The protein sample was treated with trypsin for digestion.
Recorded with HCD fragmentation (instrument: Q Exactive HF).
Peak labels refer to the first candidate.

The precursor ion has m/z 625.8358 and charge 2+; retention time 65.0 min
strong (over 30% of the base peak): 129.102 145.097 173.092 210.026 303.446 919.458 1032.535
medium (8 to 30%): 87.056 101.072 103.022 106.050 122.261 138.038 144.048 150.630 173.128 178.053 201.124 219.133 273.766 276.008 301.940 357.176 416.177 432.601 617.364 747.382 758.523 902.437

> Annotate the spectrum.
y(1)+ +S 106.05, y(2)+ +L 219.13, b(2)+ +TA 173.09, b(4)+ +NE 416.18, b(8)+ 919.46, b(9)+ +I 1032.54, y(2)-H2O+ 201.12, b(8)-NH3+ 902.44, a(2)+ 145.10, int(NEL) 357.18, N immonium 87.06

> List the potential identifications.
{"TANELFKDILS": 0.99}